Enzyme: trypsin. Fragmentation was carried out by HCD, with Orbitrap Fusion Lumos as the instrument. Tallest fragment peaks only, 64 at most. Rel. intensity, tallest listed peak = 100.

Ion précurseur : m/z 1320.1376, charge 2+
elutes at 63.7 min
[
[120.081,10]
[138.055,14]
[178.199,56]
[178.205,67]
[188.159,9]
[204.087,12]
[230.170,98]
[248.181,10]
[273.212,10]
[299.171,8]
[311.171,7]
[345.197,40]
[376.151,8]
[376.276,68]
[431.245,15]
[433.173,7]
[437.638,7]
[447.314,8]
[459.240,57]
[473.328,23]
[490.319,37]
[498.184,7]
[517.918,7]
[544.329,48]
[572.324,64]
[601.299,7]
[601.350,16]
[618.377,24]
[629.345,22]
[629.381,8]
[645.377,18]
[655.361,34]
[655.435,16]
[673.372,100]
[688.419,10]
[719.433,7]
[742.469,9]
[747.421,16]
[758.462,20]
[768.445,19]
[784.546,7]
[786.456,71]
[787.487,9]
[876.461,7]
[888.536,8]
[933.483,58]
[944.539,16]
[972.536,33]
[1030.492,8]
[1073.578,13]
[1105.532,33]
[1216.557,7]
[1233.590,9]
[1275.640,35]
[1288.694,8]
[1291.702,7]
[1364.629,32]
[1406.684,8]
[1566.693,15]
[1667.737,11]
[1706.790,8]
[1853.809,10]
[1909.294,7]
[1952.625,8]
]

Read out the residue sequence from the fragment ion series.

The precursor at m/z 1320.1376, charge 2+, has a neutral mass of 2638.261 Da.

y series, C-terminal end first, starting from the mass of water plus a proton (19.018):
y1 376.276: +357.258 = K(+229.16)
y2 490.319: +114.043 = N
y3 618.377: +128.058 = Q
y4 747.421: +129.044 = E
y5 876.461: +129.040 = E
y6 933.483: +57.022 = G
y8 1105.532: +172.049 = a gap that could be D + G
y9 1233.590: +128.058 = Q
y10 1364.629: +131.039 = M
y12 1566.693: +202.064 = a gap that could be A + M, or D + S
y13 1667.737: +101.044 = T
y14 1853.809: +186.072 = W
MH+ exceeds the last y ion by 785.46, corresponding to a stretch of undetermined residues

b series, read from the N-terminus, beginning at a proton (1.007):
b1 345.197: +344.190 = D with the terminal +229.16
b2 459.240: +114.043 = N
b3 572.324: +113.084 = L/I
b4 673.372: +101.048 = T
b5 786.456: +113.084 = L/I
b6 972.536: +186.080 = W
b7 1073.578: +101.042 = T
b9 1275.640: +202.062 = a gap that could be A + M, or D + S
b10 1406.684: +131.044 = M
b 1706.790: +300.106 = a gap that could be H + Y, or N + W

Combined: [+229.1629]-DNLTLWT{202.062}MQ{172.049}GEEQNK[+229.1629]. These steps give only the mass of each gap. I and L are not distinguished.

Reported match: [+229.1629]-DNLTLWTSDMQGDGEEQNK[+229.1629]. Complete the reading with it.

SD accounts for the 202.062 gap (calc. 202.059).
GD accounts for the 172.049 gap (calc. 172.048).
The whole peptide comes to 2638.259 Da, against 2638.261 measured.

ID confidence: 99%
Annotation: 376.276 y1, 490.319 y2, 618.377 y3, 747.421 y4, 876.461 y5, 933.483 y6, 1105.532 y8, 1233.590 y9, 1364.629 y10, 1566.693 y12, 1667.737 y13, 1853.809 y14, 345.197 b1, 459.240 b2, 572.324 b3, 673.372 b4, 786.456 b5, 972.536 b6, 1073.578 b7, 1275.640 b9, 1406.684 b10, 1706.790 b13, 601.350 y3-NH3, 1030.492 y7-H2O, 1216.557 y9-NH3, 655.361 b4-H2O, 768.445 b5-H2O, 431.245 a2, 544.329 a3, 645.377 a4, 758.462 a5, 944.539 a6, 230.170 tag ion